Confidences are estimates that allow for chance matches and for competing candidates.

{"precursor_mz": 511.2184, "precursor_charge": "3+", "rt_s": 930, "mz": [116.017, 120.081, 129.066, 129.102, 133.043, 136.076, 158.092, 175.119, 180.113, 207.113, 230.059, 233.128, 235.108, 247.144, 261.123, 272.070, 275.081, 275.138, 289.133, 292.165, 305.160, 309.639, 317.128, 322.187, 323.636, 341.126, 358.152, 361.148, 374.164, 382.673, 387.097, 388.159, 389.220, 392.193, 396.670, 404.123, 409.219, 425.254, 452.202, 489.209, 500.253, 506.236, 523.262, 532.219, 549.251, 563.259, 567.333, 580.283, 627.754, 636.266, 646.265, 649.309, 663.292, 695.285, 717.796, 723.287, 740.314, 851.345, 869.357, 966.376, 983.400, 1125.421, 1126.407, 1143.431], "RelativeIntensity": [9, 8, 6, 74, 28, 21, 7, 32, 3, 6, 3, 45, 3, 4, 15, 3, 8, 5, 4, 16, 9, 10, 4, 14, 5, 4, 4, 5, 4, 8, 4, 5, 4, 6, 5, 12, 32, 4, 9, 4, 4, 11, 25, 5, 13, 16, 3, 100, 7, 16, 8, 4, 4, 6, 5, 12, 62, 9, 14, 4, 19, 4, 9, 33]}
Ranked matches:
#1 PYKC(+57.02)NEC(+57.02)GNSFR [99%]
PTMs: carbamidomethylation on C4 and carbamidomethylation on C7; Intensity explained: 78%; Backbone bonds with an ion: 11 of 11; Observed mass: 1530.633 Da
Marked peaks: y5 = 580.28, y6 = 740.31, a2 = 233.13, y9 = 1143.43, y3 = 409.22, y1 = 175.12, imm C(cam) = 133.04, y4 = 523.26, imm Y = 136.08, y8 = 983.40, y5-NH3 = 563.26, internal YK = 292.17, y10++ = 636.27, b2 = 261.12, y7 = 869.36, y2 = 322.19, b4 = 549.25, y6-NH3 = 723.29, internal C(+57.02)NE = 404.12, y4-NH3 = 506.24, y9-NH3 = 1126.41, y7-H2O = 851.35, y2-NH3 = 305.16, imm F = 120.08, b5-NH3 = 646.27, internal C(+57.02)N = 275.08, y1-NH3 = 158.09, y10-NH3++ = 627.75, internal SF-CO = 207.11, y3-NH3 = 392.19, y11++ = 717.80, b4-NH3 = 532.22, b6-NH3++ = 388.16, b5-NH3++ = 323.64, b6++ = 396.67, b3 = 389.22, y8-NH3 = 966.38, internal KC(+57.02) = 289.13, y9-H2O = 1125.42, b5 = 663.29, internal SF = 235.11

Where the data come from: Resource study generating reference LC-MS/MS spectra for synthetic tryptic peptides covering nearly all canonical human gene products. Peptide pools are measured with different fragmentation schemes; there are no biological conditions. The sample: run type: standard. Fragmented using HCD. Sample: chemically synthesised peptides.